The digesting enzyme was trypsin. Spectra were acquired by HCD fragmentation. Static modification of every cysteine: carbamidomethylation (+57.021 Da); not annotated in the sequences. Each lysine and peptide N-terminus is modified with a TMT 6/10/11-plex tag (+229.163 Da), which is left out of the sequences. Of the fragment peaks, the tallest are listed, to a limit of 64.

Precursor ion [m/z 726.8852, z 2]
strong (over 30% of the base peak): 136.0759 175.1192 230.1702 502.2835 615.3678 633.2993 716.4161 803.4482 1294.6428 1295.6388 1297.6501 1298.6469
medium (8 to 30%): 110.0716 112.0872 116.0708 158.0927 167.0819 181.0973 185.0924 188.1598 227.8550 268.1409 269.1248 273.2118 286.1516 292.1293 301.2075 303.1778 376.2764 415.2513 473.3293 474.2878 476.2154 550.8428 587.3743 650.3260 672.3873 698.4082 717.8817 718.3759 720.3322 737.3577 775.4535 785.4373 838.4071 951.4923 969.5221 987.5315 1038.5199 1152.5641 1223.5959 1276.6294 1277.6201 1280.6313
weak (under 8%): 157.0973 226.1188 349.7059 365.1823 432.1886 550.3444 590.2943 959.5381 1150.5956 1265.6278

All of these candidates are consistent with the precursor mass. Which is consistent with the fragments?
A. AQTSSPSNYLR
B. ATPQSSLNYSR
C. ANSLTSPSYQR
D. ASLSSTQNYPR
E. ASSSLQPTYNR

Option C, ANSLTSPSYQR. Count of matched b and y ions: 3 for A, 3 for B, 16 for C, 3 for D and 5 for E.

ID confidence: 99%
What each peak is:
230.1702: tag ion
175.1192: y1
136.0759: immonium Y
615.3678: b4
803.4482: b6
502.2835: b3
716.4161: b5
633.2993: y5-NH3
1152.5641: y10
273.2118: a1
785.4373: b6-H2O
987.5315: b8
301.2075: b1
415.2513: b2
650.3260: y5
737.3577: y6
587.3743: a4
185.0924: int(SP)
286.1516: y2-NH3
838.4071: y7
474.2878: a3
718.3759: p-NH3²⁺
476.2154: int(PSYQ)
969.5221: b8-H2O
112.0872: immonium R-NH3
775.4535: a6
717.8817: p-H2O²⁺
1038.5199: y9
720.3322: y6-NH3
292.1293: int(YQ)
951.4923: y8
698.4082: b5-H2O
167.0819: int(SP-H2O)
303.1778: y2
158.0927: y1-NH3
157.0973: int(SP-CO)
959.5381: a8
1150.5956: b9